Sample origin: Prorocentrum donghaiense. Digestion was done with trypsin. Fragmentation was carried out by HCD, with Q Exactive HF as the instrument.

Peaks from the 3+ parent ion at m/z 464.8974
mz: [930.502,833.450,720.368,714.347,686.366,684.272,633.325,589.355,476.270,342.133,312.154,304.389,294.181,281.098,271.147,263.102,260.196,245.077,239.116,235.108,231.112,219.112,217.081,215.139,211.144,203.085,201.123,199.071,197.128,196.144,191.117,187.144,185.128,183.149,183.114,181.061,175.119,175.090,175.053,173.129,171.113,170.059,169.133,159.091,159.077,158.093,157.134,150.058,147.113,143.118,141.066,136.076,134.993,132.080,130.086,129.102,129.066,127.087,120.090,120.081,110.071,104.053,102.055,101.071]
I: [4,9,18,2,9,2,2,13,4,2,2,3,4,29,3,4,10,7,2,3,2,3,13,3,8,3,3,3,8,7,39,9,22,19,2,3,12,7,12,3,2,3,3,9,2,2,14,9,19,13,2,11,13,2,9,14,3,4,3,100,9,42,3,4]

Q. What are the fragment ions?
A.
147.113,y1
294.181,y2
720.368,y6
833.450,y7
930.502,y8
219.112,b2
129.102,y1-18
130.086,y1-17
191.117,a2
102.055,immonium E
110.071,immonium H
120.081,immonium F

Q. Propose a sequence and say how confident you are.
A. AFDEPLSTTHFK (99%)

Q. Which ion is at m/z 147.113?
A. It is y1 at m/z 147.113: the last residue (K), charge 1+.

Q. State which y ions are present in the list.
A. y1, y2, y6, y7 and y8.

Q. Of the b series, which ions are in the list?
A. b2.